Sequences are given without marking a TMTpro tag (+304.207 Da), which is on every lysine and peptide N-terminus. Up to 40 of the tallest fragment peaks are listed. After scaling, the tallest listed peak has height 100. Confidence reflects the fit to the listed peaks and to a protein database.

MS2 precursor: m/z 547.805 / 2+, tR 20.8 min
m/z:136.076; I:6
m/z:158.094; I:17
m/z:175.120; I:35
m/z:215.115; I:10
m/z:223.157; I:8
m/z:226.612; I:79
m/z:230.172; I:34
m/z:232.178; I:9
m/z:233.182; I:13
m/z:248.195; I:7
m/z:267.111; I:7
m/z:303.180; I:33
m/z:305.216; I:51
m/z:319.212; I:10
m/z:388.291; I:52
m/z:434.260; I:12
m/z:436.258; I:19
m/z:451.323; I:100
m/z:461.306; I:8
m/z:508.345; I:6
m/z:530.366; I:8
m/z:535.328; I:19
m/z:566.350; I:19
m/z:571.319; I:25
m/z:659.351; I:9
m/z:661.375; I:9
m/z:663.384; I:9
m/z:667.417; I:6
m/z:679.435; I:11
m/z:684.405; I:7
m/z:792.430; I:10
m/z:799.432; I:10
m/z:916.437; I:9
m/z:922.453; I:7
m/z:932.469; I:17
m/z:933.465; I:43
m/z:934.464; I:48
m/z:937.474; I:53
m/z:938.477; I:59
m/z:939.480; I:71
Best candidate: MVQEAGR
Certainty: 0.99
PTMs: only the fixed ones; Cleavages seen: 5 of 6; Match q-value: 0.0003; Measured neutral mass: 1093.595 Da
Assignments: 158.09 -> y1-NH3, 175.12 -> y1, 215.12 -> y2-NH3, 303.18 -> y3, 305.22 -> cleaved tag, 436.26 -> b1, 535.33 -> b2, 659.35 -> y6, 663.38 -> b3, 792.43 -> b4

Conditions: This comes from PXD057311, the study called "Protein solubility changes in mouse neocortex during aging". The origin of the sample is Mus musculus. Recorded for this sample: run type: fraction series; material: neocortex; fraction: basic pH fraction 54. Peptides were produced with trypsin as the protease. MS/MS on Orbitrap Exploris 480, fragmentation by HCD.